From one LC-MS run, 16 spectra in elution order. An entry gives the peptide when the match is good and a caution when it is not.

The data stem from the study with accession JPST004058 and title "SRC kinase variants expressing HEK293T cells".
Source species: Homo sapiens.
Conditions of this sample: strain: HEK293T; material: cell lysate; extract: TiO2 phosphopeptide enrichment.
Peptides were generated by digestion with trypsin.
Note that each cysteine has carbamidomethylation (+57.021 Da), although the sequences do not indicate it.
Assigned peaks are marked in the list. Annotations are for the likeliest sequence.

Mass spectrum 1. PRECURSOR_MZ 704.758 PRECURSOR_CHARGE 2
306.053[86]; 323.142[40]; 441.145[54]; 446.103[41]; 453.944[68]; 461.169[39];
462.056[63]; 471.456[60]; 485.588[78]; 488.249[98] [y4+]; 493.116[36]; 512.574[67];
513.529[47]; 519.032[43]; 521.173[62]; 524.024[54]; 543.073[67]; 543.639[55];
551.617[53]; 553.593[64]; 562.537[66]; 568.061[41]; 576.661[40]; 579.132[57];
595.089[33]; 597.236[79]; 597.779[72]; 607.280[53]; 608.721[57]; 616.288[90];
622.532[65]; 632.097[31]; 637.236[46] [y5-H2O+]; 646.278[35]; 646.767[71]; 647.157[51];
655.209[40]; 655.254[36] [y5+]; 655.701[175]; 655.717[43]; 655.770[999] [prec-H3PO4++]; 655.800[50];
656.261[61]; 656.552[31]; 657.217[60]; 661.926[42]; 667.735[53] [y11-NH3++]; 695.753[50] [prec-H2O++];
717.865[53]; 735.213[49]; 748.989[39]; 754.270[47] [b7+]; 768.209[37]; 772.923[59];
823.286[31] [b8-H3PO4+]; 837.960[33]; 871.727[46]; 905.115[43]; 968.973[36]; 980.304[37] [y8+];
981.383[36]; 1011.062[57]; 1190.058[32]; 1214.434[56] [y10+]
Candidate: GHPHS[+79.9663]ASS[+79.9663]PSER
Confidence in the match: 70%
Runners-up: GHPHSAS[+79.9663]S[+79.9663]PSER (15%)

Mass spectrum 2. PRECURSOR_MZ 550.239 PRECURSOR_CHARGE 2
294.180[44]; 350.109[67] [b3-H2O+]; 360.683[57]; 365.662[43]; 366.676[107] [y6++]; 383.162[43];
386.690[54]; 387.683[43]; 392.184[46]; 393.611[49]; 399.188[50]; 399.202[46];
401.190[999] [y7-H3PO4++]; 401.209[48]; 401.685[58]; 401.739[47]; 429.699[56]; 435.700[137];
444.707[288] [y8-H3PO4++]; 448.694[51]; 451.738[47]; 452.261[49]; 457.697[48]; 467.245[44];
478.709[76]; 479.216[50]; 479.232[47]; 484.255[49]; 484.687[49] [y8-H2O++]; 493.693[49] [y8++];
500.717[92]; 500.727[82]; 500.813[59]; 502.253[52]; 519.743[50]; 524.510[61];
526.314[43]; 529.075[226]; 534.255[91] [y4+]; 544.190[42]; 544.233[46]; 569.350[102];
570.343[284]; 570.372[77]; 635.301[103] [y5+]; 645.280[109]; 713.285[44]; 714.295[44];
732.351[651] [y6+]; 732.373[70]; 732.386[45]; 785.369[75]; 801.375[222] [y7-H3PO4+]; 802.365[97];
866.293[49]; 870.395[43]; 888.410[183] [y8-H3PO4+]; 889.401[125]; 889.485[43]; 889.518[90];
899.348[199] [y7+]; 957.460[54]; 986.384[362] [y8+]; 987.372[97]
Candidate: ISS[+79.9663]PTETER
Confidence in the match: 99%

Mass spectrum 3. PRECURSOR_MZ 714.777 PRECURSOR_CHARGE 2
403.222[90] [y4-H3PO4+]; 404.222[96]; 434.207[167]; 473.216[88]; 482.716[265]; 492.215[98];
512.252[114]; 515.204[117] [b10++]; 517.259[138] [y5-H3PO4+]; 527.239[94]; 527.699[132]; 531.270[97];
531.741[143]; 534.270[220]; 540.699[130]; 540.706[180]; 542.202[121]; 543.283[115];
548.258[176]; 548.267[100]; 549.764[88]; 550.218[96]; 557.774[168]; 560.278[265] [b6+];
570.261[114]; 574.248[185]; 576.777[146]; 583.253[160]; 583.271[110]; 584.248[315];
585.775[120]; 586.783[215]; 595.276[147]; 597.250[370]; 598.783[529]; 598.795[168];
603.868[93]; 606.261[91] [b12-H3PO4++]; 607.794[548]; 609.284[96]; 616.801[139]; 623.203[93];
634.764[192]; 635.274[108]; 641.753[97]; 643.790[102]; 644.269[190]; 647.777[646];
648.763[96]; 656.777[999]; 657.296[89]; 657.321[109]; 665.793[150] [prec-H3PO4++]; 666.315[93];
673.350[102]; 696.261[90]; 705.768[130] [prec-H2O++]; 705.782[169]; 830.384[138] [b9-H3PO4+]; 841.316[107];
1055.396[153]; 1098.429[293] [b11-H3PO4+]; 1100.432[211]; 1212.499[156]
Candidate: RGSATSS[+79.9663]SNTS[+79.9663]LT
Confidence in the match: 40%
Runners-up: RGSATSSS[+79.9663]NTS[+79.9663]LT (30%); something else (30%)

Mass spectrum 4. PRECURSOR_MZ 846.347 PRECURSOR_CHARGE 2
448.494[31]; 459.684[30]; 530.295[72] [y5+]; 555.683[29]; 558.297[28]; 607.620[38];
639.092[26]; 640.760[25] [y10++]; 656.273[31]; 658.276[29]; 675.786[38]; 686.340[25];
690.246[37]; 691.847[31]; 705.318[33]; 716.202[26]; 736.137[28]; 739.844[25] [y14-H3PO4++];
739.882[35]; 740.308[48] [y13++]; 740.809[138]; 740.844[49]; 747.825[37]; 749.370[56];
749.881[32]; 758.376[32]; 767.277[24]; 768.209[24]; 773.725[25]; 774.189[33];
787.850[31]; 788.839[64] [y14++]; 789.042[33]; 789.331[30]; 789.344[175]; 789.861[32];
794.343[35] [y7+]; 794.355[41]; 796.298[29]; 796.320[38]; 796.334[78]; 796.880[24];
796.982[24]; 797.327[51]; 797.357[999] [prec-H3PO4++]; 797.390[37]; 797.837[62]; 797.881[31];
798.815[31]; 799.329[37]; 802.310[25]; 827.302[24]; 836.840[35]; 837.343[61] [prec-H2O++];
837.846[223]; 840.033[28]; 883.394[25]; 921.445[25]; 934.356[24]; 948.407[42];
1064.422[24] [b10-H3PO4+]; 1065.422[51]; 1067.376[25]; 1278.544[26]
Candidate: DPAGAYRS[+79.9663]PS[+79.9663]PQGTK
Confidence in the match: 55%
Runners-up: DPAGAY[+79.9663]RSPS[+79.9663]PQGTK (25%); DPAGAY[+79.9663]RS[+79.9663]PSPQGTK (10%)

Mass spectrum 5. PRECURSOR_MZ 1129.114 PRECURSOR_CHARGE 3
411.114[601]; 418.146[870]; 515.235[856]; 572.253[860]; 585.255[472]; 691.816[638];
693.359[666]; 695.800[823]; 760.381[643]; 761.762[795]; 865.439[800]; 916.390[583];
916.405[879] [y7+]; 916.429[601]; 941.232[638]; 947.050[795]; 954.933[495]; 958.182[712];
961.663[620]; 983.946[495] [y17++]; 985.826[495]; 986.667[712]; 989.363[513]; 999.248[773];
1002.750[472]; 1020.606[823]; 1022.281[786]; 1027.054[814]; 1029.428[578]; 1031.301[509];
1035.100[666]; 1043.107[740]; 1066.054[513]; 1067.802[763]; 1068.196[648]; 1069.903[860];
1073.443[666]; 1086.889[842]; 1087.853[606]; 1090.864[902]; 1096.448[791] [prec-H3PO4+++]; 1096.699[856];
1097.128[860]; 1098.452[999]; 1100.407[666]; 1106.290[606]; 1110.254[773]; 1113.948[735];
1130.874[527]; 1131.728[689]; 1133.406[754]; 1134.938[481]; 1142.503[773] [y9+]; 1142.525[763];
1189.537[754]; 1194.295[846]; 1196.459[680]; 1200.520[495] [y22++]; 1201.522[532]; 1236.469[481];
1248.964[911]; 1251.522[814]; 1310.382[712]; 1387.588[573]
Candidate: SDDES[+79.9663]PSTSSGSSDADQRDPAAPEPEEQEER
Confidence in the match: 35%
Runners-up: SDDESPS[+79.9663]TSSGSSDADQRDPAAPEPEEQEER (5%); S[+79.9663]DDESPSTSSGSSDADQRDPAAPEPEEQEER (5%); something else (55%)

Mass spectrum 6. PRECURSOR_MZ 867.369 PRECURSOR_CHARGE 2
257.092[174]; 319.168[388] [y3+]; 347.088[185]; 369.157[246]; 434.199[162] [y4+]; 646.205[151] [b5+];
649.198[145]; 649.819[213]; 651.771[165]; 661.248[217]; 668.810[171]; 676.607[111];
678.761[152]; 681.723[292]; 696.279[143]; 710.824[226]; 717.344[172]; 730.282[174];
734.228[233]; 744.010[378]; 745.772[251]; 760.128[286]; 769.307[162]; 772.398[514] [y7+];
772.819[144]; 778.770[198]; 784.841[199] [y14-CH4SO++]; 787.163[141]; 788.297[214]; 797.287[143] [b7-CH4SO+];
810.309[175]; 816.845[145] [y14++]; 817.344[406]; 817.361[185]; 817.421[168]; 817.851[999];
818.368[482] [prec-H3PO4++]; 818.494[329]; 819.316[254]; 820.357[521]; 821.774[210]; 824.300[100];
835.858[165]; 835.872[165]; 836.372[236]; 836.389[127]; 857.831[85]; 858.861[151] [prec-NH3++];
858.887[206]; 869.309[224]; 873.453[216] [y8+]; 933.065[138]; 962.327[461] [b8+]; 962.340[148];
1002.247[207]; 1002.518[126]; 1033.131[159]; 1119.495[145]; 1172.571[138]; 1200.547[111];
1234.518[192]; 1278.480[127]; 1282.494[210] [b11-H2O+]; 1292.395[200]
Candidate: TPM[+15.9949]Y[+79.9663]GSQTPLQDGSR
Confidence in the match: 65%
Runners-up: TPM[+15.9949]YGS[+79.9663]QTPLQDGSR (15%); something else (20%)

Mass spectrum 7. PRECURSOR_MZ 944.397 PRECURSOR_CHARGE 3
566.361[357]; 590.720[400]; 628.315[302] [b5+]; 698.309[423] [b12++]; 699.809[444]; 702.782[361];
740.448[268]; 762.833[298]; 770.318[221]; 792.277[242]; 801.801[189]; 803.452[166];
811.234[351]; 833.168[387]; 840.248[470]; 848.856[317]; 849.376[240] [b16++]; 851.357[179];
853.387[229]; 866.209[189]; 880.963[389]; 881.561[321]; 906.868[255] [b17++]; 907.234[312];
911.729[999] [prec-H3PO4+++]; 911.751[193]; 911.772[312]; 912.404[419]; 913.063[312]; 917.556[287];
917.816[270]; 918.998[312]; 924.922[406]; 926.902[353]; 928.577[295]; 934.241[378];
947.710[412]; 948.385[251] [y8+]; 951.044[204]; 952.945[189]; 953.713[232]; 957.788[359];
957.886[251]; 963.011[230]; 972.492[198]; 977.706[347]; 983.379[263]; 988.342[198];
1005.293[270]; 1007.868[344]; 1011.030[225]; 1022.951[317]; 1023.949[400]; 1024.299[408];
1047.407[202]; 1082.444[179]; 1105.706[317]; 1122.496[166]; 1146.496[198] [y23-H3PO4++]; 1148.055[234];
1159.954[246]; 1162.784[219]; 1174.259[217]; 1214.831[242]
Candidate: RREEGPPPPS[+79.9663]PDGASSDAEPEPPS[+79.9663]GR
Confidence in the match: 30%
Runners-up: RREEGPPPPS[+79.9663]PDGAS[+79.9663]SDAEPEPPSGR (10%); RREEGPPPPS[+79.9663]PDGASS[+79.9663]DAEPEPPSGR (10%); something else (50%)

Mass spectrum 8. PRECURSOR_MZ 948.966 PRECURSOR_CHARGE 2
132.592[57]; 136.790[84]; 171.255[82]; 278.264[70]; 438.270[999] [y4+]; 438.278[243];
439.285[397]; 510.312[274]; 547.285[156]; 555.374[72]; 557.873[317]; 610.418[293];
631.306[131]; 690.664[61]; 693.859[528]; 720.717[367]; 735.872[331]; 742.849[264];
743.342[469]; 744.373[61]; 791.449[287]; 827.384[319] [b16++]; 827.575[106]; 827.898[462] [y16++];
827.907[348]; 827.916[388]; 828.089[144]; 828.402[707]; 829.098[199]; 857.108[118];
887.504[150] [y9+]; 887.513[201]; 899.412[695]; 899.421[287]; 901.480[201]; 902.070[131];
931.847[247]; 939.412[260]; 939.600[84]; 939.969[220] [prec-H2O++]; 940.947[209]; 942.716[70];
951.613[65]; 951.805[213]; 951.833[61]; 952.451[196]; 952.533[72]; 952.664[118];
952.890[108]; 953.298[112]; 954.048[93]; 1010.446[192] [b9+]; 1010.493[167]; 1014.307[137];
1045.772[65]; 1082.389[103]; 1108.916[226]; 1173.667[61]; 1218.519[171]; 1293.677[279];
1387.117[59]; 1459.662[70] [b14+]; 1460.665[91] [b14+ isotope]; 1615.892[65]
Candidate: NKPGPY[+79.9663]SSVPPPSAPPPK
Confidence in the match: 45%
Runners-up: NKPGPYSS[+79.9663]VPPPSAPPPK (15%); something else (40%)

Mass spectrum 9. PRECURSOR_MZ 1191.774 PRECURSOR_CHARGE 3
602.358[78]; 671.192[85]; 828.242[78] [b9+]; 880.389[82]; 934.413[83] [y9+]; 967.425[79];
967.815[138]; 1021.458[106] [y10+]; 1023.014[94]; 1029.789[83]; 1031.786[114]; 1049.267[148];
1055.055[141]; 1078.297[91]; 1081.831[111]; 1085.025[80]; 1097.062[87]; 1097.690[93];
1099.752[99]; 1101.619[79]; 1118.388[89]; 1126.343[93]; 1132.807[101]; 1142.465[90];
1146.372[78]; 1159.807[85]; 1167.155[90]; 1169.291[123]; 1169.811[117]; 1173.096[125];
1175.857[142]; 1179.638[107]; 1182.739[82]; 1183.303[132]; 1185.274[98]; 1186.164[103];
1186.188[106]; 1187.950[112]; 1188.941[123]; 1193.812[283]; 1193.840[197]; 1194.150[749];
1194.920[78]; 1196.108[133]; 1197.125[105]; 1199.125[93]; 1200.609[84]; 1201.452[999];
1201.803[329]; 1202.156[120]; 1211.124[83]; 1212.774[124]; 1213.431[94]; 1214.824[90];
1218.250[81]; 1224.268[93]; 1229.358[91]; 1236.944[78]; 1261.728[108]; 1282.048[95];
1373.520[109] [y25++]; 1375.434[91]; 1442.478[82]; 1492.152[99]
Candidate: EGGGDSS[+79.9663]ASS[+79.9663]PTEEEQEQGEIGACSDEGTAQEGK
Confidence in the match: 10%
Runners-up: EGGGDS[+79.9663]SASS[+79.9663]PTEEEQEQGEIGACSDEGTAQEGK (10%); EGGGDSS[+79.9663]ASSPTEEEQEQGEIGACS[+79.9663]DEGTAQEGK (5%); EGGGDSSAS[+79.9663]S[+79.9663]PTEEEQEQGEIGACSDEGTAQEGK (5%); something else (70%)

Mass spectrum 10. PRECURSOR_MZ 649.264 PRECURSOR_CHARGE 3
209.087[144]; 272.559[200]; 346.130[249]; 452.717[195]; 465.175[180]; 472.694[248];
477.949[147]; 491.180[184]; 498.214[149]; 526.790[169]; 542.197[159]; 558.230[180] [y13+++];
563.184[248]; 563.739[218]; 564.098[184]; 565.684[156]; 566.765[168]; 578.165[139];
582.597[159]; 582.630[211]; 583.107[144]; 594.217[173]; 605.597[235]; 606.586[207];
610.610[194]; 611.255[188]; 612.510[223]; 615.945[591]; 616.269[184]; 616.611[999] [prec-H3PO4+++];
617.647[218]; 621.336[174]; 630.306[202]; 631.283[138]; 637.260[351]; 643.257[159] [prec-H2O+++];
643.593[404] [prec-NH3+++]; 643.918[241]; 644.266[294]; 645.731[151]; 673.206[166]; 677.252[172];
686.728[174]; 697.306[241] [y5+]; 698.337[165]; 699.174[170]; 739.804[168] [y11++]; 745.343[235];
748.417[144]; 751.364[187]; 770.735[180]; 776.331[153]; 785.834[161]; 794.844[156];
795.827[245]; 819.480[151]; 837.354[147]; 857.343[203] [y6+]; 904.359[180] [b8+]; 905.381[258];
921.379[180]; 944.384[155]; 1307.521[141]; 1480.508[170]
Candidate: DGTGHYLCNACGLY[+79.9663]HK
Confidence in the match: 90%

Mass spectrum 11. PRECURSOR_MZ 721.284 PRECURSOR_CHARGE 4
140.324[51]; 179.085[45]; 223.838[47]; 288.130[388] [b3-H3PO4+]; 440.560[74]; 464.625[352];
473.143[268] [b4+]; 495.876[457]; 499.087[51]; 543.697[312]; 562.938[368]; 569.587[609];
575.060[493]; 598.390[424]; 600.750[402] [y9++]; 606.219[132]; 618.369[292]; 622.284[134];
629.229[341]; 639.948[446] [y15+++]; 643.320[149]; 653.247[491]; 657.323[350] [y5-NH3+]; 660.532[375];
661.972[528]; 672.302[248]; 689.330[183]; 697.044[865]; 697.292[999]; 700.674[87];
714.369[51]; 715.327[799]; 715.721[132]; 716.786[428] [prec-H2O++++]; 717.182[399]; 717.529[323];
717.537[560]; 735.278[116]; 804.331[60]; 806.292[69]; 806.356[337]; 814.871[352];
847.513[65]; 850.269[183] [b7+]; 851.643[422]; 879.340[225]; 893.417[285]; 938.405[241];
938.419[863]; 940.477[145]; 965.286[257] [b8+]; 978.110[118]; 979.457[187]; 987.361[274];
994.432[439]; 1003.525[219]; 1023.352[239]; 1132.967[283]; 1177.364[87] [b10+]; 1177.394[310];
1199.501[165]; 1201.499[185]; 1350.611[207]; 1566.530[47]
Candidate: FT[+79.9663]GSFDDDPDPHRDPY[+79.9663]GEEVDRR
Confidence in the match: 75%
Runners-up: FTGS[+79.9663]FDDDPDPHRDPY[+79.9663]GEEVDRR (15%)

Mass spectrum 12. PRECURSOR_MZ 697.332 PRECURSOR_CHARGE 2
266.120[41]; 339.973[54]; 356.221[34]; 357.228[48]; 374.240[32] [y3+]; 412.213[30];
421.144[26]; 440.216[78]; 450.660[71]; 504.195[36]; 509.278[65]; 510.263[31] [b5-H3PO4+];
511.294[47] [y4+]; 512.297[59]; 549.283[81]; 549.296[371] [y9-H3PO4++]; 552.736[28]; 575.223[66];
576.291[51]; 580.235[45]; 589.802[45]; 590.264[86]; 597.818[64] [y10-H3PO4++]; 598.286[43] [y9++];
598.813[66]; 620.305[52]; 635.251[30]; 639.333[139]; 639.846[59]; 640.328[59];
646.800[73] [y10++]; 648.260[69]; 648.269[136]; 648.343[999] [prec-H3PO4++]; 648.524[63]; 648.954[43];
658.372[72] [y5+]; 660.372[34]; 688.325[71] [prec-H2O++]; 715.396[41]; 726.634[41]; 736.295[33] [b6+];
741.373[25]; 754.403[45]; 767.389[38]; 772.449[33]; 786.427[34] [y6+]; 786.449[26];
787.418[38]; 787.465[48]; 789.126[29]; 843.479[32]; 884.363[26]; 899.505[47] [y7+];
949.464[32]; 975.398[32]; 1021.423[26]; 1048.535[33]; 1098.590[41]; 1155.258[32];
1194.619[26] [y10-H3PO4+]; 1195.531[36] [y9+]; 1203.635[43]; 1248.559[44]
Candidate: TPS[+79.9663]EIQFHQVK
Confidence in the match: 99%

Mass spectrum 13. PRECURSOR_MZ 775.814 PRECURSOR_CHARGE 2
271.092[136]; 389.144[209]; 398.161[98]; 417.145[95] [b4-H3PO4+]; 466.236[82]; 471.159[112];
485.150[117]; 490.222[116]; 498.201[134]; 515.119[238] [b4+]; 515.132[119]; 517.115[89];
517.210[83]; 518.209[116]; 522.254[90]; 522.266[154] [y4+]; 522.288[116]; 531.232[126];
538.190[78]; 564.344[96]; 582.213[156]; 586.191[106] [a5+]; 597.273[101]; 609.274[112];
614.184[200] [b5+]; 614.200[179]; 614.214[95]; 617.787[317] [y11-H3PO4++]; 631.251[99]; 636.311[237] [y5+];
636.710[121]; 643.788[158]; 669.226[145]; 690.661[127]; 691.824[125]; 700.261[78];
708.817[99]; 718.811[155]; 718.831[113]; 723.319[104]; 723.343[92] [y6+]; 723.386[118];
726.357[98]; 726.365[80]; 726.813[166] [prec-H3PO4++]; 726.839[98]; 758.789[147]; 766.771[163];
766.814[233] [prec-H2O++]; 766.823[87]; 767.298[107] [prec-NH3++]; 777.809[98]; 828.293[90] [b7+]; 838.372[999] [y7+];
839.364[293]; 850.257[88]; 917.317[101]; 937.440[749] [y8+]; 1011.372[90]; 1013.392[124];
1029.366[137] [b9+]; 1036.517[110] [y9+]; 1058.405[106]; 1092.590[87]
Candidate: MSS[+79.9663]EVVDSNPYSR
Confidence in the match: 65%
Runners-up: MS[+79.9663]SEVVDSNPYSR (30%)

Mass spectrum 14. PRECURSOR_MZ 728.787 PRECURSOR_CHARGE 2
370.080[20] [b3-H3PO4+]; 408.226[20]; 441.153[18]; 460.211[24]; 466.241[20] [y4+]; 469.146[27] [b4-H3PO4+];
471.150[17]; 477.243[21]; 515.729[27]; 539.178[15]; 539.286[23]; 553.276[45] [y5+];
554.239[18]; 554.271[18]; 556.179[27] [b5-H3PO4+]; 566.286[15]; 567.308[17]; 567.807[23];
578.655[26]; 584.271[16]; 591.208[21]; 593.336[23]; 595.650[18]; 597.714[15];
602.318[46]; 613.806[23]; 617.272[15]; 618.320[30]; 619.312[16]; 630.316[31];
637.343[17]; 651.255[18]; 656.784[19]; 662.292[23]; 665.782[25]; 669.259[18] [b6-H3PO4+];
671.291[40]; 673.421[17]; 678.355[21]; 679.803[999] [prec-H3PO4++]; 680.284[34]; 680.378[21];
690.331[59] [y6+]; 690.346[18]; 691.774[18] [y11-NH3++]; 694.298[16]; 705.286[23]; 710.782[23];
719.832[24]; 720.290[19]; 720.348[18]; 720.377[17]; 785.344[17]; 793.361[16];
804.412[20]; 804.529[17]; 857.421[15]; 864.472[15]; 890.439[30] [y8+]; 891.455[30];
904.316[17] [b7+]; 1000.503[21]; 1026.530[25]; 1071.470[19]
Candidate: GS[+79.9663]Y[+79.9663]VSIHSSGFR
Confidence in the match: 65%
Runners-up: GSY[+79.9663]VS[+79.9663]IHSSGFR (30%)

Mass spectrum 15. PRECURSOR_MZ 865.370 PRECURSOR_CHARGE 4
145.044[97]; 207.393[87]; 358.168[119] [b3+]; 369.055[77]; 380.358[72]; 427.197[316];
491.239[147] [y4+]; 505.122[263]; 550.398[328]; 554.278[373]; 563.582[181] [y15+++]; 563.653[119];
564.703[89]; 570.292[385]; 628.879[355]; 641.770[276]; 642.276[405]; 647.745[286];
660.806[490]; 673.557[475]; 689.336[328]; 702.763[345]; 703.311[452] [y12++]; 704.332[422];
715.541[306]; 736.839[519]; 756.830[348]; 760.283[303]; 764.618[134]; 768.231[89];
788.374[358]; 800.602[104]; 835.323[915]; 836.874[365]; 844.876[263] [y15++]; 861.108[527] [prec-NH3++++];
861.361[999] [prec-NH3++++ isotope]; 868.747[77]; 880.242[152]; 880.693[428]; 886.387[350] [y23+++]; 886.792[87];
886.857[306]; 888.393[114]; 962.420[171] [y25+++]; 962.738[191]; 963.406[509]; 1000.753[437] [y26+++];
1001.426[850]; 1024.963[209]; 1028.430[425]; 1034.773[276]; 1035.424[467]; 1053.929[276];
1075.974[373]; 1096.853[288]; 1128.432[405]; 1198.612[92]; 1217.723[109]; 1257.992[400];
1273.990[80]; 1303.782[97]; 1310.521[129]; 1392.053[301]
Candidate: DELTDLDQSNVTEET[+79.9663]PEGEEHHPVADTENK
Confidence in the match: 45%
Runners-up: DELT[+79.9663]DLDQSNVTEETPEGEEHHPVADTENK (5%); something else (50%)

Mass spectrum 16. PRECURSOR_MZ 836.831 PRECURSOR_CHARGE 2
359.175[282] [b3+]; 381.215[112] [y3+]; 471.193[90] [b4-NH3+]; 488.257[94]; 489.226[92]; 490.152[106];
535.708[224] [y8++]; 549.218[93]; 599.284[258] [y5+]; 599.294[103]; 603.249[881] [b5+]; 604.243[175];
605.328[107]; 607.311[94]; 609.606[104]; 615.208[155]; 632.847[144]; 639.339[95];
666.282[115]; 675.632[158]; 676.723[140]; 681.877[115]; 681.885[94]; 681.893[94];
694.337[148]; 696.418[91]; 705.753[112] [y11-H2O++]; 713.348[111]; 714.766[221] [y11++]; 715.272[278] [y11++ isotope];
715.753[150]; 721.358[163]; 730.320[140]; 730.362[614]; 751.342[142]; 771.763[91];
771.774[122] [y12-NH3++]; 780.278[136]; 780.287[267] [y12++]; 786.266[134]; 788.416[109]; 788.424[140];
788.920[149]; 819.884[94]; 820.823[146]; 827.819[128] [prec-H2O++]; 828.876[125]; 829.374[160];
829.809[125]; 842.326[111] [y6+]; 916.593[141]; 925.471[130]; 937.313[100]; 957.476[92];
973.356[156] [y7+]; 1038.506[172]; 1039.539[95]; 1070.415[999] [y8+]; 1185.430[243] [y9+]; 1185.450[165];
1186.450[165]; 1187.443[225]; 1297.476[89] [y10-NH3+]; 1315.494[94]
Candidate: LMNEDPMY[+79.9663]SMYAK
Confidence in the match: 99%